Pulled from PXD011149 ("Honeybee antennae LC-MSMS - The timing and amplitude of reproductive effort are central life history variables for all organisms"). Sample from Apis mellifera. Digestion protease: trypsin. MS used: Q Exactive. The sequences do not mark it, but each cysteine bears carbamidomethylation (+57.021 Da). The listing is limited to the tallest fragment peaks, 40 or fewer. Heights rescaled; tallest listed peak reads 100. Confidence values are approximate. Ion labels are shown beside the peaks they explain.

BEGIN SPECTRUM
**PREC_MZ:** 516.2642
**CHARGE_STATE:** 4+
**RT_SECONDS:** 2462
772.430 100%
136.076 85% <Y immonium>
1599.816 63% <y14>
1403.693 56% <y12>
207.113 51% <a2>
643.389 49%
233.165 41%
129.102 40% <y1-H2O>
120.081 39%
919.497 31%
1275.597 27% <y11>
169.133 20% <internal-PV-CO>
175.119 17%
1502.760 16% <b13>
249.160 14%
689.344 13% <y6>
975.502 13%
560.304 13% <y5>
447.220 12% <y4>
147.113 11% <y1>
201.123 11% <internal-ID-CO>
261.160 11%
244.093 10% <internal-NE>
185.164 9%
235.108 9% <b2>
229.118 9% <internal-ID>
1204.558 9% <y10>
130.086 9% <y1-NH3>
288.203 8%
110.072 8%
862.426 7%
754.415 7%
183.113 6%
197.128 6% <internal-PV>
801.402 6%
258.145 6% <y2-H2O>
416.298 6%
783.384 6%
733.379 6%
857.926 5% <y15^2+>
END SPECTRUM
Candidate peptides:
1. AYIDPVKAEEEKELGNEK - 99%
Modified residues: none | Chemical formula: C90H144N22O33 | Explained intensity: 56% | Cleavages seen: 10 of 17 | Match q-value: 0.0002 | Organism: Apis mellifera | Precursor neutral mass: 2061.028 Da | Order taken from the database: A1-Y2, P5-V6, E9-K12, G15-E17
Another precursor seems to contribute: IVNEILEDSDLRK [z=3] - y3 416.30, y6 733.38, y7 862.43, y8 975.50